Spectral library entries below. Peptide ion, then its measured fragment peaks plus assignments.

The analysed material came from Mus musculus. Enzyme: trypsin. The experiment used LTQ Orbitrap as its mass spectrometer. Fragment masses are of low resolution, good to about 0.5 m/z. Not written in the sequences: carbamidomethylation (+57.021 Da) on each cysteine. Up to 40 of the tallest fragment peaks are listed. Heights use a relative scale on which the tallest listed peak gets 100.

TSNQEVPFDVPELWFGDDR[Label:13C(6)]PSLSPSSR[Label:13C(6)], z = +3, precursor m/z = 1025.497
500.0 (1.18)
607.3 (1.56)
623.3 (2.06)
624.3 (2.47)
641.2 (3.09) [b6-H2O]
642.3 (3.52) [b6-NH3]
643.3 (1.36) [b6-NH3+i]
659.4 (5.22) [b6]
681.6 (2.33)
717.2 (1.26)
725.2 (1.79)
809.9 (1.73)
866.5 (1.34)
893.8 (1.66)
925.3 (2.04)
954.1 (2.65)
963.0 (1.76)
979.7 (11.80) [y17(2+)]
982.6 (7.95)
995.2 (1.69)
1003.7 (8.97)
1004.5 (5.11)
1007.9 (5.76)
1008.8 (5.85)
1014.0 (2.13)
1016.4 (1.22)
1029.2 (1.73)
1087.0 (1.91)
1113.6 (1.60)
1117.6 (1.54)
1121.7 (1.30)
1200.1 (1.32)
1208.6 (100.00) [y21(2+)]
1209.2 (60.79)
1258.4 (21.97) [y22(2+)]
1307.8 (1.73)
1314.2 (1.94)
1322.5 (4.05) [y23(2+)]
1323.2 (5.86)
1387.2 (1.17)
Chance of being right: 99%